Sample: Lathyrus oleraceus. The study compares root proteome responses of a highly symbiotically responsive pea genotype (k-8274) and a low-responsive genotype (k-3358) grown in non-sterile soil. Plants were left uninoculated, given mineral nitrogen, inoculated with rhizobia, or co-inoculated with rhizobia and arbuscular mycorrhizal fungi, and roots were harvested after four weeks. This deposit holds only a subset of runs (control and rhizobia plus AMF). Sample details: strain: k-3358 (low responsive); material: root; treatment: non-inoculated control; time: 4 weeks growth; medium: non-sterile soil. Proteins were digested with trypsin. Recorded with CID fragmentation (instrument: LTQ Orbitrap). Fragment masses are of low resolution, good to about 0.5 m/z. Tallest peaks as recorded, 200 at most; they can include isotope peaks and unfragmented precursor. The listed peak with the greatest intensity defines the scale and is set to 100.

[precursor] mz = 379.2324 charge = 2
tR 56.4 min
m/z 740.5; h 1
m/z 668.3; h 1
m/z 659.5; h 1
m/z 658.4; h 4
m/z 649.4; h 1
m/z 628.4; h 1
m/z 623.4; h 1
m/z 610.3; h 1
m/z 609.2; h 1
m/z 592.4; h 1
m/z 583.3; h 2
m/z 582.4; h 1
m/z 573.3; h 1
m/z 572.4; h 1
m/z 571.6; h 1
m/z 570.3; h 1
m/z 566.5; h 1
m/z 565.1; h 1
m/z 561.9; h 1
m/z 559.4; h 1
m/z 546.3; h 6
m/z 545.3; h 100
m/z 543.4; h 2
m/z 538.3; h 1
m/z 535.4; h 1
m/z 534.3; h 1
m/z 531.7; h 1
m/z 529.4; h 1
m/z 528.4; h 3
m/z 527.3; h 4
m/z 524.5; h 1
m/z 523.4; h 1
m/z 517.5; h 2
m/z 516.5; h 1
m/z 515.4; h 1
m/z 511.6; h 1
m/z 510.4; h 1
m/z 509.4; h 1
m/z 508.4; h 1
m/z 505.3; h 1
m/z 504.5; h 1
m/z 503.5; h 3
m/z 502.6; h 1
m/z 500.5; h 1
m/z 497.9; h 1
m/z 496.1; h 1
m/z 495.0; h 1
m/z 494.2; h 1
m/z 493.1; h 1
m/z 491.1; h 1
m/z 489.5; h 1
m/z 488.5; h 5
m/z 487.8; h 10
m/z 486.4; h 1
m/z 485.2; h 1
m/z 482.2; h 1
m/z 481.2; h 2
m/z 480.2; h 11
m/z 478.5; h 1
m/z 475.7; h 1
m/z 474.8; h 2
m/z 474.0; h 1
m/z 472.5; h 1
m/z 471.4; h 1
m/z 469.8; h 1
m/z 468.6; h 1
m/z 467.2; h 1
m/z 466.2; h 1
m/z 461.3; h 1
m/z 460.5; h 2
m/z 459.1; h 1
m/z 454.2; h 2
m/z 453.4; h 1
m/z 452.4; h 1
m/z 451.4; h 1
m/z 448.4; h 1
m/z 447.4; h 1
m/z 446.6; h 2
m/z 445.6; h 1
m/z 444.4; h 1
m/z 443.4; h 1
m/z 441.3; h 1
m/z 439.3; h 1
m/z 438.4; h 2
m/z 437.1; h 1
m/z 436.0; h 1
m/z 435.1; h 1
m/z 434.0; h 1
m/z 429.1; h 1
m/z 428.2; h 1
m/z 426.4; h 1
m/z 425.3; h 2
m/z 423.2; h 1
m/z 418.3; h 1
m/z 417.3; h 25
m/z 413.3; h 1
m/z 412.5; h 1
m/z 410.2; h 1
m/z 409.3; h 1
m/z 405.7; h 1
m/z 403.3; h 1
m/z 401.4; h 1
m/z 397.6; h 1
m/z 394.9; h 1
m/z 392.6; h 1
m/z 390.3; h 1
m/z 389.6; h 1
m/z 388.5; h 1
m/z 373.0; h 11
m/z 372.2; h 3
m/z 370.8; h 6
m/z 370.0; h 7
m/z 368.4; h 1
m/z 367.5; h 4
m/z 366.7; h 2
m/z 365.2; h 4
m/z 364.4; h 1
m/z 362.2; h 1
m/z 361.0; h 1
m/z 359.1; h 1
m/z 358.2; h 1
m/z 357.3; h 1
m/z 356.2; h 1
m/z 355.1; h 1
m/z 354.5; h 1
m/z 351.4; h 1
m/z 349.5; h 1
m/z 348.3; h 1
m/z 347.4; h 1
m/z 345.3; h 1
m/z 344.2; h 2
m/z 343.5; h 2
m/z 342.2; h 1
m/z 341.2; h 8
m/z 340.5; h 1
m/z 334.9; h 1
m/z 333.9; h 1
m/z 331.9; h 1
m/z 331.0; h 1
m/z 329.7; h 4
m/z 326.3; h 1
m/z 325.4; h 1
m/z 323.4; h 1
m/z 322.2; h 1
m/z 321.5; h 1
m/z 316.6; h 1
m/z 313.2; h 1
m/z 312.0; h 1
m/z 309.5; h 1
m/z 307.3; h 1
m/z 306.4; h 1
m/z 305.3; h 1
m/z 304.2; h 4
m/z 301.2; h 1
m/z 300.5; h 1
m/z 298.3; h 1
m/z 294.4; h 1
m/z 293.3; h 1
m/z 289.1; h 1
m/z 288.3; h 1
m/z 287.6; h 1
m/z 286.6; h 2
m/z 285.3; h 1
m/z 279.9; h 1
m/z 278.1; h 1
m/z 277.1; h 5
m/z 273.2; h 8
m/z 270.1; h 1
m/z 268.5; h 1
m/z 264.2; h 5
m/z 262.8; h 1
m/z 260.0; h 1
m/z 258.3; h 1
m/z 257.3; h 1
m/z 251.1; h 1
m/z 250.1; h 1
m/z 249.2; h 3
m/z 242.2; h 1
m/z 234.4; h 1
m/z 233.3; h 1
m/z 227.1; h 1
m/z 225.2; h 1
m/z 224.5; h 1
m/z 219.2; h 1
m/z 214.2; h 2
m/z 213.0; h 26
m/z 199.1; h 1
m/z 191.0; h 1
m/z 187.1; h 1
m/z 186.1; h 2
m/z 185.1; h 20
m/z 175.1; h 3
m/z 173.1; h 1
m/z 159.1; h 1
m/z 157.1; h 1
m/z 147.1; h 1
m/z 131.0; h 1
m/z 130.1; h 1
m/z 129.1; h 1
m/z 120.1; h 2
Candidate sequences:
- VIGAELR (prob. 90%)
- VLAAVER (prob. 5%)
The evidence is split between these peptides.
Formula: C33H60N10O10 | Calculated monoisotopic mass: 756.4494 Da | Mass error: +1.1 ppm | Cleavages seen: 4 of 6 | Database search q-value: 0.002 | Measured neutral mass: 756.450 Da
Peak identities (first sequence): y1 (175.1), y3 (417.3), y5 (545.3), y5^2 (273.2), y6 (658.4), y6^2 (329.7), b2 (213.0), b4 (341.2), y5-H2O (527.3), a2 (185.1), y3 M+1 (418.3), y5 M+1 (546.3), y6 M+1 (659.5)